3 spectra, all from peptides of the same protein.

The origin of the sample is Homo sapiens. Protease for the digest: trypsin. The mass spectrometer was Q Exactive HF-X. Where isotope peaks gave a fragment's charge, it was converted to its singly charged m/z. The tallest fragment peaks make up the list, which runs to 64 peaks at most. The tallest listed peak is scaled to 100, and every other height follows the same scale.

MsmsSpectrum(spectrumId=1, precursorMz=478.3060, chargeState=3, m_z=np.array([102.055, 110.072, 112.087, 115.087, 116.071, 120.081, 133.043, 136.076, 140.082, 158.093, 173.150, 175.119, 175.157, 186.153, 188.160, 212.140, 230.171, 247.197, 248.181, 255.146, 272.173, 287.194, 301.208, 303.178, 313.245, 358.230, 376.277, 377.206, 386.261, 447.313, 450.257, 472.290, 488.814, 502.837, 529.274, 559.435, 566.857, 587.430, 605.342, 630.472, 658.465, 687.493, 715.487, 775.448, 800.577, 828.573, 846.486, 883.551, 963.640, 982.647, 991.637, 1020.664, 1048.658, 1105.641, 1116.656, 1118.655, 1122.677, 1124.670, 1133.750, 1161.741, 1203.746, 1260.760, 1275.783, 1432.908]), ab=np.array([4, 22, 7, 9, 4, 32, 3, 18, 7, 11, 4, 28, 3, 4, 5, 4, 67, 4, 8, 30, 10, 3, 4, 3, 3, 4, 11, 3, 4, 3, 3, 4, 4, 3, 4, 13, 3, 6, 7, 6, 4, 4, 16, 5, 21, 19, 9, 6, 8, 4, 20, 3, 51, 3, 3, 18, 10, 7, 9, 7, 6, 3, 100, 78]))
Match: [TMT6plex]-K[TMT6plex]AGLYGLPR 99%
Fragment annotation:
- 1432.91: precursor
- 230.17: cleaved tag
- 1048.66: b6
- 255.15: y2-NH3
- 175.12: y1
- 800.58: a4
- 991.64: b5
- 828.57: b4
- 136.08: Imm-Y
- 715.49: b3
- 559.44: a1
- 158.09: y1-NH3
- 272.17: y2
- 1133.75: a7
- 846.49: y8
- 963.64: a5
- 605.34: y5
- 112.09: Imm-R-NH3
- 1161.74: b7
- 587.43: b1
- 630.47: a2
- 775.45: y7
- 658.47: b2
- 687.49: a3
- 303.18: y5^2+
- 1020.66: a6

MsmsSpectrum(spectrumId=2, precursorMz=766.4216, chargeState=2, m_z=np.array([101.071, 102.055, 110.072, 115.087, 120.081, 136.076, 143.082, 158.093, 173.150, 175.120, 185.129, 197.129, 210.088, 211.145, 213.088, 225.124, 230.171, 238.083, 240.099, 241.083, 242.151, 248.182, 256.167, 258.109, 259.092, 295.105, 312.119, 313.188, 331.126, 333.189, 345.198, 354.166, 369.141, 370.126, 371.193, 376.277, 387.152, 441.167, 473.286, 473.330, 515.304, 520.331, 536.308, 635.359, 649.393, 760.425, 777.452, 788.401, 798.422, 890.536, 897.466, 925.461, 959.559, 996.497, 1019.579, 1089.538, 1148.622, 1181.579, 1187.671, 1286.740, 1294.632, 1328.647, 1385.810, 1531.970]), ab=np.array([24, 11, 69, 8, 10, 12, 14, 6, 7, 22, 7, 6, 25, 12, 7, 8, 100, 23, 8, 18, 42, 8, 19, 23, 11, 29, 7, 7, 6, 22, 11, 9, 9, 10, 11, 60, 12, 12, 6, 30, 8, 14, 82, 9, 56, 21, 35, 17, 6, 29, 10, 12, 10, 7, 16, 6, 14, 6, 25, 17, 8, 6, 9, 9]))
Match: AALQEELQLC[Carbamidomethyl]K[TMT6plex] 99%
Fragment annotation:
- 230.17: cleaved tag
- 536.31: y2
- 376.28: y1
- 649.39: y3
- 777.45: y4
- 890.54: y5
- 101.07: Imm-Q
- 760.43: y4-NH3
- 256.17: b3
- 1019.58: y6
- 1148.62: y7
- 143.08: b2
- 387.15: int QEE
- 371.19: int LQE
- 102.06: Imm-E
- 369.14: int QEE-H2O
- 115.09: a2
- 313.19: int ALQ

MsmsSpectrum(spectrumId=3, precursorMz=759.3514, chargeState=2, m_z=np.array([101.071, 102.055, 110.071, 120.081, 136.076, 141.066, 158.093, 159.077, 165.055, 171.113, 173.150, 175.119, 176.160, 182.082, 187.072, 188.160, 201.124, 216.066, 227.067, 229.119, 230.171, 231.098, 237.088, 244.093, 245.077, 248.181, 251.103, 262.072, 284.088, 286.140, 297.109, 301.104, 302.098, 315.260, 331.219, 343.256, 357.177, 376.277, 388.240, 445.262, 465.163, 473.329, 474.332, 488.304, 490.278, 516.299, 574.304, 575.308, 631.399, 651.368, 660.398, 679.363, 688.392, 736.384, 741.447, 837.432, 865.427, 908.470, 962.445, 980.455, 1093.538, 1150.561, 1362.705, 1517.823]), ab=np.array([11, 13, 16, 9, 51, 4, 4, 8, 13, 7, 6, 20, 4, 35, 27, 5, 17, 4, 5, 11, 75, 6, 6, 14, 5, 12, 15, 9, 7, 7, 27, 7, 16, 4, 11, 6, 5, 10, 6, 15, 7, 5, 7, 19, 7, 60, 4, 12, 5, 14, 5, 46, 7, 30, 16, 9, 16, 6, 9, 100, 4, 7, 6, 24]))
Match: [TMT6plex]-TGGAYGEDLGADY 99%
Fragment annotation:
- 980.46: b8
- 230.17: cleaved tag
- 516.30: b4
- 136.08: Imm-Y
- 679.36: b5
- 182.08: y1
- 736.38: b6
- 187.07: int GE
- 297.11: y2
- 488.30: a4
- 201.12: int DL-CO
- 302.10: int GED
- 865.43: b7
- 445.26: b3
- 244.09: int GAD
- 651.37: a5
- 102.06: Imm-E
- 331.22: b1
- 229.12: int DL
- 837.43: a7
- 962.45: b8-H2O
- 159.08: int GE-CO
- 465.16: int YGED
- 171.11: int LG
- 284.09: int GED-H2O
- 1150.56: b10
- 286.14: int DLG
- 388.24: b2
- 227.07: int ED-H2O
- 245.08: int ED
- 357.18: int DLGA
- 1093.54: b9

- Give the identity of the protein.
  Fatty acid synthase (FASN, P49327).